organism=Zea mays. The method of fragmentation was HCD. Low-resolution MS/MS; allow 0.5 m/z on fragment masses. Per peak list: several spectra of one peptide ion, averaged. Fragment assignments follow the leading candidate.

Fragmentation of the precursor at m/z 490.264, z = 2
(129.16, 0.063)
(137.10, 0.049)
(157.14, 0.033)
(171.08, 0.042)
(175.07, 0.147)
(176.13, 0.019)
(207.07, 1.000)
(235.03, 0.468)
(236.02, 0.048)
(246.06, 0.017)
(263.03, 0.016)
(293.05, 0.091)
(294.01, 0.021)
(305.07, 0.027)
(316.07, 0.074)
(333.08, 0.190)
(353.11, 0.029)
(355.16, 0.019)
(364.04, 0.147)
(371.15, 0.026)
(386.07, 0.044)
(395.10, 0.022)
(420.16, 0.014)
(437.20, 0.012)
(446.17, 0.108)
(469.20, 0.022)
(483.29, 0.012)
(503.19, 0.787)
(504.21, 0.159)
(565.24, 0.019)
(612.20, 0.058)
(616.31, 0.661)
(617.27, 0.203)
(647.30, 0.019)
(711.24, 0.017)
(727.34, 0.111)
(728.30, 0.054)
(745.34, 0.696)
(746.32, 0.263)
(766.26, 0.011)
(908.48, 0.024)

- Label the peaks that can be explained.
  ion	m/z
y1	175.07
y3	333.08
y4	446.17
y5	503.19
y6	616.31
y7	745.34
y8	908.48
b2	235.03
b3	364.04
b6	647.30
y1-H2O	157.14
y3-NH3	316.07
y7-H2O	727.34
a2	207.07
y5 isotope	504.21
y6 isotope	617.27
y7 isotope	746.32

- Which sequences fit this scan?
  AYELGLASR - 99%

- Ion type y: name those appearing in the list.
  y1, y3, y4, y5, y6, y7 and y8.

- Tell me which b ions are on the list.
  b2, b3 and b6.

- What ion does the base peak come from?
  The signal at m/z 207.07 corresponds to a2, namely the first 2 residues (AY), charge 1+, minus CO.